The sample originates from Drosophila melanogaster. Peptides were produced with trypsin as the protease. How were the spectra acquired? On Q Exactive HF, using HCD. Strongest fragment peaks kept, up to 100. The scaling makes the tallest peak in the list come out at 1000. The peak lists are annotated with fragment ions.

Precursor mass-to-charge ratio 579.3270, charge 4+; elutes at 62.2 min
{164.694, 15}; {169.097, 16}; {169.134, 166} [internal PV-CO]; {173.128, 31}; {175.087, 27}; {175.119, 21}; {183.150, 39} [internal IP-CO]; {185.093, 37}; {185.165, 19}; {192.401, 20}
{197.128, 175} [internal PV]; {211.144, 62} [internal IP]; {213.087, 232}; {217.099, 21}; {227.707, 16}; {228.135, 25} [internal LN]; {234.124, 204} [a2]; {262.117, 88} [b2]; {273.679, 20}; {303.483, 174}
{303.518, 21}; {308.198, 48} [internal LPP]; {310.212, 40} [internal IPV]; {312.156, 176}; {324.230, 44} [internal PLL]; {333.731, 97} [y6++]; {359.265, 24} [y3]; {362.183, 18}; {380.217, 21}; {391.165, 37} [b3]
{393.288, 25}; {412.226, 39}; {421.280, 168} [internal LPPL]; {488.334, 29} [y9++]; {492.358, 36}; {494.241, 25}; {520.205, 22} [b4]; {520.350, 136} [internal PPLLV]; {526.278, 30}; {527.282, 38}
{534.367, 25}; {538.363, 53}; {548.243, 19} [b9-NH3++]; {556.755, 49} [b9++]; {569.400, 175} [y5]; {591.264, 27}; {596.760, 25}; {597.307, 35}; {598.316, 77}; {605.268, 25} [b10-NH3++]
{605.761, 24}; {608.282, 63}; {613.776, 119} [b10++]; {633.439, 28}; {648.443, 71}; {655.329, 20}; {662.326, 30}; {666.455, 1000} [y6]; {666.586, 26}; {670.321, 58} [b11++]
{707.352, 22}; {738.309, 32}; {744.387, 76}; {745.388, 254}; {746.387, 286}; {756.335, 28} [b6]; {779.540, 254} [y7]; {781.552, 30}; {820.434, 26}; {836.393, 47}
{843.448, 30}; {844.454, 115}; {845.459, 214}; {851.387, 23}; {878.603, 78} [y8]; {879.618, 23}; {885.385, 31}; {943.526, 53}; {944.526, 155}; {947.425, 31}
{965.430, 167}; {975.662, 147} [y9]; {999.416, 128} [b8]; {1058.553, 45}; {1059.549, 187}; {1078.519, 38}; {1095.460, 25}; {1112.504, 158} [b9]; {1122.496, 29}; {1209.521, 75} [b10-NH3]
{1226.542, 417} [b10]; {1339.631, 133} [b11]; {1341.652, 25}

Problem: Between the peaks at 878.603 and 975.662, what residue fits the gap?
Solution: The two peaks differ by 97.059; this matches proline (P), residue mass 97.053.

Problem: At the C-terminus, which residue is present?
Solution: Lysine, K.

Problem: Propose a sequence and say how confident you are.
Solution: NFEEVHQDLNIPVLPPLLVK
Chance of being right: 0.99